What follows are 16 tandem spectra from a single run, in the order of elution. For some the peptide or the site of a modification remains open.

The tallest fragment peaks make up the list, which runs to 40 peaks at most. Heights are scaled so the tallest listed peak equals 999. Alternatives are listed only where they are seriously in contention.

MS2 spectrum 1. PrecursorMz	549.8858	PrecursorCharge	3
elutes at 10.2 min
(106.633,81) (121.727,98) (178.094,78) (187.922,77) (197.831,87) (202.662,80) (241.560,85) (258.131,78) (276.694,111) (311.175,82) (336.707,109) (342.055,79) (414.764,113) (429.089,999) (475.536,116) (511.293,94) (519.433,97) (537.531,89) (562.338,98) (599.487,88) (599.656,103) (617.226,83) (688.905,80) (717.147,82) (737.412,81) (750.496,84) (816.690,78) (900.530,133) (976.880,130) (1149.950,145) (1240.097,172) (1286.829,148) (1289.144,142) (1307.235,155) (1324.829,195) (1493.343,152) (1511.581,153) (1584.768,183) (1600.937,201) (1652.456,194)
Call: unidentified

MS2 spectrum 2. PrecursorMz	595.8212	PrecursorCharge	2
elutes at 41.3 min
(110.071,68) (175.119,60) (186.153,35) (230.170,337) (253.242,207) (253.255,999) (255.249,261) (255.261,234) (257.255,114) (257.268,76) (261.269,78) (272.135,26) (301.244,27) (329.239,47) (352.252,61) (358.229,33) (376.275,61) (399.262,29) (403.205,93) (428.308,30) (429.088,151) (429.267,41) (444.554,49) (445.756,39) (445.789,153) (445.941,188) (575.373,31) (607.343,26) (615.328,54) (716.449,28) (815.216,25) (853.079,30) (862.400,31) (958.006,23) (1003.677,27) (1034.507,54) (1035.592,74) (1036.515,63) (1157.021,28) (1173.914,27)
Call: [TMT6plex]-VVTSGDNNR
ID confidence: weak, 60%
Labelled peaks:
y1: 175.119
cleaved tag: 230.170
y2-NH3: 272.135
a1: 301.244
b1: 329.239
y3: 403.205
b2: 428.308
y8: 862.400

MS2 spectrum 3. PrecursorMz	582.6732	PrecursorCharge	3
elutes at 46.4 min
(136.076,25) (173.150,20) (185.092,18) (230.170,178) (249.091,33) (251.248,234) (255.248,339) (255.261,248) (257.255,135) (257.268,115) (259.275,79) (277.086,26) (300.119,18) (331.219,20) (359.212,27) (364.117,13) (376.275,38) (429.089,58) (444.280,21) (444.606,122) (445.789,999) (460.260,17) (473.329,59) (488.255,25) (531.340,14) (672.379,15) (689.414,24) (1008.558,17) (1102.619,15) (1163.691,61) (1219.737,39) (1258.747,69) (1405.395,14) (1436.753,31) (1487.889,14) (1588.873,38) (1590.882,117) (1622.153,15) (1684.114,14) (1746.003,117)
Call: [TMT6plex]-EEPK[TMT6plex]DQNAK[TMT6plex]
ID confidence: moderate, 70%
Labelled peaks:
cleaved tag: 230.170
a1: 331.219
b1: 359.212
y1: 376.275
a2: 460.260
b2: 488.255
y4: 689.414
y7: 1258.747
precursor: 1746.003

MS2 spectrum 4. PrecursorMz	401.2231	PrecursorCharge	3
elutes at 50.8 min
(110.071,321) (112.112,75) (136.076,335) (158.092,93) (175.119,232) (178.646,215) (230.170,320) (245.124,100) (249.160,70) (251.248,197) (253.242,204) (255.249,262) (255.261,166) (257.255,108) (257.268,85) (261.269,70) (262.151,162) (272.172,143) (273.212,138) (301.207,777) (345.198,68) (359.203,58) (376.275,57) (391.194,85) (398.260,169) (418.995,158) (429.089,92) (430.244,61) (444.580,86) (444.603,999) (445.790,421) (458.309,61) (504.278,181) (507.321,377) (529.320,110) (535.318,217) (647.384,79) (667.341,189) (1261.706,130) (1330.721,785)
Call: [TMT6plex]-APHYLESR
ID confidence: very strong, 99%
Labelled peaks:
immonium H: 110.071
immonium Y: 136.076
y1-NH3: 158.092
y1: 175.119
cleaved tag: 230.170
y2-NH3: 245.124
y2: 262.151
a1: 273.212
b1: 301.207
y3: 391.194
b2: 398.260
y4: 504.278
a3: 507.321
b3: 535.318
y5: 667.341

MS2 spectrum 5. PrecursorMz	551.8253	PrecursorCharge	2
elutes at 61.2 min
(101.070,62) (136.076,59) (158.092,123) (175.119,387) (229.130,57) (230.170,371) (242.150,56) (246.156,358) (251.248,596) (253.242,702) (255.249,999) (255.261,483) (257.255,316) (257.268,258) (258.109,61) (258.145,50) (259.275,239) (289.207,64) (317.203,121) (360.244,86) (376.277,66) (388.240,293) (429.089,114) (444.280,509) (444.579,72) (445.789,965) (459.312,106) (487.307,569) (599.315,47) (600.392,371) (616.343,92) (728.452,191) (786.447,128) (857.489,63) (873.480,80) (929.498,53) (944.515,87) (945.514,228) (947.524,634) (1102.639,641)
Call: [TMT6plex]-SAVLAAGER
ID confidence: moderate, 75%
Labelled peaks:
y1-NH3: 158.092
y1: 175.119
cleaved tag: 230.170
internal AGE: 258.109
a1: 289.207
b1: 317.203
a2: 360.244
b2: 388.240
a3: 459.312
b3: 487.307
y6-NH3: 599.315
b4: 600.392
y6: 616.343
y8: 786.447
precursor: 1102.639

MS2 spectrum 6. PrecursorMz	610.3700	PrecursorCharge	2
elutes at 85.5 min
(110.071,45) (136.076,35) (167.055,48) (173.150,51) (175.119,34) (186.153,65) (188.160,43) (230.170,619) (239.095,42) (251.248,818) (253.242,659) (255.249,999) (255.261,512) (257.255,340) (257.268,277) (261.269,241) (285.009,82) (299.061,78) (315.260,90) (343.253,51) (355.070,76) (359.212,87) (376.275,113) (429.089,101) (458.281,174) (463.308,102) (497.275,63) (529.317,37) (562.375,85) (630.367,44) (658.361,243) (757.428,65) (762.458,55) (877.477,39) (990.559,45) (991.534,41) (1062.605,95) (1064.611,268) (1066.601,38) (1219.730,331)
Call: [TMT6plex]-LDAEVSK[TMT6plex]
ID confidence: strong, 85%
Labelled peaks:
cleaved tag: 230.170
a1: 315.260
b1: 343.253
y1: 376.275
b2: 458.281
y2: 463.308
b3: 529.317
y3: 562.375
a4: 630.367
b4: 658.361
b5: 757.428
y5: 762.458
y6: 877.477
precursor: 1219.730

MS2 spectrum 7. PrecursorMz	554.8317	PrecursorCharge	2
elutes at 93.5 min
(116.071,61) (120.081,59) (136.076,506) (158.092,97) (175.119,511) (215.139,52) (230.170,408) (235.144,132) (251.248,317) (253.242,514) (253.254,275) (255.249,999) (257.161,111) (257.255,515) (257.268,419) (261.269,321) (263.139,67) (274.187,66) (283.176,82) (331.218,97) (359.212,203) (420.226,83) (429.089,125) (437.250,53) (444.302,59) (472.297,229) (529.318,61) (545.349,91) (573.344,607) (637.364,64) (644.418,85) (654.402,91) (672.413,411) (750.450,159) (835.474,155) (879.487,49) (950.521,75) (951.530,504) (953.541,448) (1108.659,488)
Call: [TMT6plex]-ELTVYVR
ID confidence: moderate, 65%
Close rivals: [TMT6plex]-ELTYVVR (very weak, 10%)
Labelled peaks for the leading candidate:
immonium Y: 136.076
y1-NH3: 158.092
y1: 175.119
cleaved tag: 230.170
y2-NH3: 257.161
y2: 274.187
a1: 331.218
b1: 359.212
y3-NH3: 420.226
y3: 437.250
a2: 444.302
b2: 472.297
a3: 545.349
b3: 573.344
y5: 637.364
a4: 644.418
b4-H2O: 654.402
b4: 672.413
y6: 750.450
b5: 835.474
precursor: 1108.659

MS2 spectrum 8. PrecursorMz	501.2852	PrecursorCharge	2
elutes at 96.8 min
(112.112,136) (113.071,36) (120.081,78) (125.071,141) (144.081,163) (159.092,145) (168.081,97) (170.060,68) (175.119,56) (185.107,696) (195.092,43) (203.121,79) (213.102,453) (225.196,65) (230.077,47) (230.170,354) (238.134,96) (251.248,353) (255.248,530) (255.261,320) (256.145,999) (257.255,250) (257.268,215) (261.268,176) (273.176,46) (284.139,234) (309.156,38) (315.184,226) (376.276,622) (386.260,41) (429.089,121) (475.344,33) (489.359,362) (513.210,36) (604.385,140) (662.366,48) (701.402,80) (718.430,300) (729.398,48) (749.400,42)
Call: unknown

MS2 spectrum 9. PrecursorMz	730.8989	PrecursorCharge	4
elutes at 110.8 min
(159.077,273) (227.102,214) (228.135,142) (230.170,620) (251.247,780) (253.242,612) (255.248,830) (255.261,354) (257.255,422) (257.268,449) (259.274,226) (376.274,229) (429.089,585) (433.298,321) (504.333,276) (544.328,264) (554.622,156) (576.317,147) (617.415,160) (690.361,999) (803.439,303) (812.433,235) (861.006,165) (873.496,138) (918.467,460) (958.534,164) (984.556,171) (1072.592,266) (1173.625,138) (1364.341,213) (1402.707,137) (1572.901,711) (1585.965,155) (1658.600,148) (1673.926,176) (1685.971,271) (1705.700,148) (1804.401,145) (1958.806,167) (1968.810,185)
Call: unidentified

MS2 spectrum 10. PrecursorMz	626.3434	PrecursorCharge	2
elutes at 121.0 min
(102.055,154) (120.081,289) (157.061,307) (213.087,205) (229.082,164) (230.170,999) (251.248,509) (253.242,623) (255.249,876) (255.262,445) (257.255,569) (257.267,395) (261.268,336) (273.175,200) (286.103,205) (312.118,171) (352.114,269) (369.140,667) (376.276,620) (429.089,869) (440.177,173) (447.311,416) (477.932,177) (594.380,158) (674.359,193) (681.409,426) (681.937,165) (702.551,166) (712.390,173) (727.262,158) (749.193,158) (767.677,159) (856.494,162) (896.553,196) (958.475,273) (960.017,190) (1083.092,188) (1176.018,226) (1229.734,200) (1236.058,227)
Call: [Acetyl]-NETAISFAK[TMT6plex]
ID confidence: strong, 95%
Labelled peaks:
immonium E: 102.055
immonium F: 120.081
b1: 157.061
cleaved tag: 230.170
b2: 286.103
b3-H2O: 369.140
y1: 376.276
b4-H2O: 440.177
y2: 447.311
y3: 594.380
y4: 681.409

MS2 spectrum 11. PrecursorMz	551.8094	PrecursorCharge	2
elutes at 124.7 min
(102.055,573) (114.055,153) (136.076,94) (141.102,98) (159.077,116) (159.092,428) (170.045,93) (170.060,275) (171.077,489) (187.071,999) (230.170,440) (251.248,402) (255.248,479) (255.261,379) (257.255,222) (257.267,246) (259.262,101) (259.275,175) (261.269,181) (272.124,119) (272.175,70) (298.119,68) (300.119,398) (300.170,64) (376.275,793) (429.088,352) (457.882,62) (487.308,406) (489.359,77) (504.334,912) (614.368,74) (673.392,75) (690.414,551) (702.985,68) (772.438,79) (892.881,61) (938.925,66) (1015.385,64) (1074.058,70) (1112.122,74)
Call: [Acetyl]-AGEIWQK[TMT6plex]
ID confidence: strong, 90%
Labelled peaks:
immonium E: 102.055
b1: 114.055
internal GE-CO: 159.077
immonium W: 159.092
b2: 171.077
internal GE: 187.071
cleaved tag: 230.170
a3: 272.124
internal IW-CO: 272.175
b3: 300.119
internal IW: 300.170
y1: 376.275
y2-NH3: 487.308
y2: 504.334
y3-NH3: 673.392
y3: 690.414

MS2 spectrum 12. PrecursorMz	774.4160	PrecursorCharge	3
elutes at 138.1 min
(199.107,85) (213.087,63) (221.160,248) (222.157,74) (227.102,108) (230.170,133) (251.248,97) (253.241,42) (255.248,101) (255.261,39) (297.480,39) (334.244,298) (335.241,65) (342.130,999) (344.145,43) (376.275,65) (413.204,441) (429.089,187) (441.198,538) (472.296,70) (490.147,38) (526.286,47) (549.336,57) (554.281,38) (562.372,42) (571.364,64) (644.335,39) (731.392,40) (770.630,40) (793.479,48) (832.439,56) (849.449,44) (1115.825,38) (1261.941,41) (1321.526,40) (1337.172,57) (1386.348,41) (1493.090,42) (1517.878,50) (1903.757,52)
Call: [TMT6plex]-IEVC[Carbamidomethyl]TLTPDTIGDDSVK[TMT6plex]
ID confidence: strong, 90%
Labelled peaks:
cleaved tag: 230.170
y1: 376.275
b2: 472.296
y3: 562.372
b3: 571.364
b4: 731.392
b5: 832.439
y6: 849.449

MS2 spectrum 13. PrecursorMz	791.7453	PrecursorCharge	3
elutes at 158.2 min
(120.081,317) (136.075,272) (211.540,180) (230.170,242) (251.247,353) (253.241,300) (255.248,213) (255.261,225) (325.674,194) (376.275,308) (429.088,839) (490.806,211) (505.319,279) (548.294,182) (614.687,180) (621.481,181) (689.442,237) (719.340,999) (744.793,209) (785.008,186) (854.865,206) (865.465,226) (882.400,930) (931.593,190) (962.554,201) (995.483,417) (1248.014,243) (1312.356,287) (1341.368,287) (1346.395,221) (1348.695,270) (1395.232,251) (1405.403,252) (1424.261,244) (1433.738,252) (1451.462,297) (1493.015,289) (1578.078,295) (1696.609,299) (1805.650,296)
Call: [TMT6plex]-ASESDYIFELDNAALEK[TMT6plex]
ID confidence: strong, 90%
Labelled peaks:
immonium F: 120.081
immonium Y: 136.075
cleaved tag: 230.170
y1: 376.275
y2: 505.319
y4: 689.442
b5: 719.340
b6: 882.400
b7: 995.483

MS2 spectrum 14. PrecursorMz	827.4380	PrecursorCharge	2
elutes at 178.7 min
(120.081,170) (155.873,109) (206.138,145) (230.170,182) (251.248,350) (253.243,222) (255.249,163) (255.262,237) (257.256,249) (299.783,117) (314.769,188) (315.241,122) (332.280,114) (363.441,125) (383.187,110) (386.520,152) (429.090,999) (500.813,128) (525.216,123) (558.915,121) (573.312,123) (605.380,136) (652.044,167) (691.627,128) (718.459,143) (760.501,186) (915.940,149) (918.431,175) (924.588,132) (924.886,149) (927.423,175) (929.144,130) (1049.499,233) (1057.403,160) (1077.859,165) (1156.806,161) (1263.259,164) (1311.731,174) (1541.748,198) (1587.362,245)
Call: [TMT6plex]-IYVINNEIC[Carbamidomethyl]MR
ID confidence: very weak, 30%
Labelled peaks:
cleaved tag: 230.170
b3: 605.380
b4: 718.459
y8: 1049.499

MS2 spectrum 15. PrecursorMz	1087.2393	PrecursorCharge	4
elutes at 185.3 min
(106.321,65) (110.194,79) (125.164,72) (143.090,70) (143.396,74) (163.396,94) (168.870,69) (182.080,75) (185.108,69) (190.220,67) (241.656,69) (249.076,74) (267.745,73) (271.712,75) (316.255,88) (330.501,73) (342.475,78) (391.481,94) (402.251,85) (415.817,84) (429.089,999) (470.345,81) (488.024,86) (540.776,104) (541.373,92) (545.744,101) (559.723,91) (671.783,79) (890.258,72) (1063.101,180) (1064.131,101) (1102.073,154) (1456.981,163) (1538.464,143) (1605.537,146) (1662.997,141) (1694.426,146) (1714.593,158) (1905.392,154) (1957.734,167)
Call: unknown

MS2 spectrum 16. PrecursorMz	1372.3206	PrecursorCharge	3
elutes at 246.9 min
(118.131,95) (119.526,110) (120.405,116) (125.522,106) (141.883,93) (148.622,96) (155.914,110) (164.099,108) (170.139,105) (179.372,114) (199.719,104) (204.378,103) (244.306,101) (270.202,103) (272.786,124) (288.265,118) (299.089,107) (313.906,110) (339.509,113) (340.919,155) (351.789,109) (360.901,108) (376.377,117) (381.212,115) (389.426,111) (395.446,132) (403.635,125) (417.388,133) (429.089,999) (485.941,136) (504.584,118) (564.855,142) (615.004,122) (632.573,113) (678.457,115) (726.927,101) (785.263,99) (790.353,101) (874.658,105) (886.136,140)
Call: no reliable match

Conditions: The sample was obtained from Cyprinodon variegatus. Conditions of this sample: run type: fraction series; material: liver; sex: male; TMT mix: 5 ethinyl estradiol 100 ng/L pools and 5 solvent control (DMSO) pools; time: 7 days exposure. Enzyme: trypsin. Run on LTQ Orbitrap Elite.